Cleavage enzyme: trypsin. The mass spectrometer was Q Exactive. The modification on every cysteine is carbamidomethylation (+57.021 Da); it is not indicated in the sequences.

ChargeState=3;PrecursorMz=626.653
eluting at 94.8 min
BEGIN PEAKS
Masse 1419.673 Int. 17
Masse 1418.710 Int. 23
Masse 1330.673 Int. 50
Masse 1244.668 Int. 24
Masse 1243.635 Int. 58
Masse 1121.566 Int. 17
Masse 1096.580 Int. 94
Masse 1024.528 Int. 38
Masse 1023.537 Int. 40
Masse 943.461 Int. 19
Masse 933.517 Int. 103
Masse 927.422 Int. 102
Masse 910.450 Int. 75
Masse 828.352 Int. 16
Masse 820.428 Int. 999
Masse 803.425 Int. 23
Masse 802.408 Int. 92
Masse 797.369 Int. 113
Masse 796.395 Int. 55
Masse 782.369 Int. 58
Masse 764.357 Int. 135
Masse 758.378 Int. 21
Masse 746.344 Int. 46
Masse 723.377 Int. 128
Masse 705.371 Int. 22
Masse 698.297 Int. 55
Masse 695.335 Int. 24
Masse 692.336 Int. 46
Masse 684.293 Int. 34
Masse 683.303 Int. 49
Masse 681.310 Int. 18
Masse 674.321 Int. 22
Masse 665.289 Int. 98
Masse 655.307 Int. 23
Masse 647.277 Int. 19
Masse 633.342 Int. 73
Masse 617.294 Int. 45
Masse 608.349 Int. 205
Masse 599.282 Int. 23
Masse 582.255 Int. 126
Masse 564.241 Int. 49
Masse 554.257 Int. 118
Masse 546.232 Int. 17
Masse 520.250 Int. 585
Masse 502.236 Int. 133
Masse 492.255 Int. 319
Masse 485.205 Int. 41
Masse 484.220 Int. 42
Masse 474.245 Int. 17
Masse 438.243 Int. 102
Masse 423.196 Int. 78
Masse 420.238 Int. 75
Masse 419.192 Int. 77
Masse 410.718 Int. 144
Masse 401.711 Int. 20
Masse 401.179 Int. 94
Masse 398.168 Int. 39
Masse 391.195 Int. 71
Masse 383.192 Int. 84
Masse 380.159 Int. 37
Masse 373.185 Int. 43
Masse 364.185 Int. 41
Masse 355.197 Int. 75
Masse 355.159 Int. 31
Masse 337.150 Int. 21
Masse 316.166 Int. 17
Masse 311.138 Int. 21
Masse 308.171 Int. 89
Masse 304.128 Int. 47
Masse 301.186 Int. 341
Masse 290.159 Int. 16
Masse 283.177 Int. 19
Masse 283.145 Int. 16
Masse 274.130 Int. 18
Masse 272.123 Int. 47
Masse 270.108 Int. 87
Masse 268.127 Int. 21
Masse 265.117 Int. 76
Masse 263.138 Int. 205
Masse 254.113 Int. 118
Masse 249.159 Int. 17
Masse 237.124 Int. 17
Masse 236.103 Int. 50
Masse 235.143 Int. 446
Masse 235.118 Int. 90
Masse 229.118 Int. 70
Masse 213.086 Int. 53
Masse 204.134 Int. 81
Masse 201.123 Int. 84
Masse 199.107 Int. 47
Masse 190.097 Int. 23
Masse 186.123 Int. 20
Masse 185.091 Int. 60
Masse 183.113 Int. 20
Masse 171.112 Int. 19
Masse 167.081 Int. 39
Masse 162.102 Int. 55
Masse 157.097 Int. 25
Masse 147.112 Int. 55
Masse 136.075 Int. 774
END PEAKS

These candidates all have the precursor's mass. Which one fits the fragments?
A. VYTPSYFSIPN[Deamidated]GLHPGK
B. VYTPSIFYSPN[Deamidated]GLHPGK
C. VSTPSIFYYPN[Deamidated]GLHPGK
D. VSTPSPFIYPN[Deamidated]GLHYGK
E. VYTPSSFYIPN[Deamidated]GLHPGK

E, that is, VYTPSSFYIPN[Deamidated]GLHPGK.

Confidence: secure
Peak identities: immonium Y 136.075, y1 147.112, int PS-CO 157.097, int PS-H2O 167.081, int GL 171.112, int PS 185.091, y2-H2O 186.123, int TP 199.107, y2 204.134, int PN[Deamidated] 213.086, int HP 235.118, a2 235.143, int YT-CO 237.124, int PSS-H2O 254.113, b2 263.138, int YT 265.117, int PN[Deamidated]G 270.108, int PSS 272.123, int FY-CO 283.145, y3-H2O 283.177, y3 301.186, int GLH 308.171, int FY 311.138, b3 364.185, int SFY-H2O 380.159, int IPN[Deamidated]G 383.192, int SFY 398.168, y8 2+ 410.718, int PSSF 419.192, int N[Deamidated]GLH 423.196, y4 438.243, int SSFY 485.205, int PN[Deamidated]GLH 520.250, int PSSFY 582.255, y6 608.349, b6-H2O 617.294, int PSSFYI 695.335, y7 723.377, b7-H2O 764.357, b7 782.369, y8 820.428, b8-H2O 927.422, y9 933.517, y10 1096.580, y11 1243.635, y12 1330.673